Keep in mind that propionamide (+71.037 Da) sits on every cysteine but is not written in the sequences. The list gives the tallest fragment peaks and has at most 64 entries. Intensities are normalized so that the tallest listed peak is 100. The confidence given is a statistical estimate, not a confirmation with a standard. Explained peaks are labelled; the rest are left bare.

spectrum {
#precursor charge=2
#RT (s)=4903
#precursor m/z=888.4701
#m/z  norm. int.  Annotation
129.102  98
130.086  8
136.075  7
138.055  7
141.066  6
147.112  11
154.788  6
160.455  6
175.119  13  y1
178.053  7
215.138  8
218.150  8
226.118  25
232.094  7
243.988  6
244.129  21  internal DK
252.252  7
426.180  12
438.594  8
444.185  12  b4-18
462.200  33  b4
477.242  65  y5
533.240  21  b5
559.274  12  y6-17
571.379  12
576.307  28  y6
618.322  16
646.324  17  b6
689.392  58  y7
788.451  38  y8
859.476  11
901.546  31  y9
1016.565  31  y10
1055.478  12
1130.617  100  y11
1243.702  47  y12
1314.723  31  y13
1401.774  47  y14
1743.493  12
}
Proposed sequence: MDKSAINDIVLVGGSTR
Match probability: 99%
Chemical formula: C74H130N22O26S | Precursor mass error: +0.5 ppm | Cleavages seen: 11 of 16 | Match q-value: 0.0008 | Organism: Acyrthosiphon pisum | Precursor neutral mass: 1774.926 Da

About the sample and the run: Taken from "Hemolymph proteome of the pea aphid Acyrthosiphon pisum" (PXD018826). The biological source of the sample is Acyrthosiphon pisum. Conditions of this sample: strain: LL01; material: hemolymph; extract: hemolymph supernatant, 2D gel spot, trypsin digest; fraction: 2D gel spot 7. The protease here was trypsin. Data acquired on Q Exactive.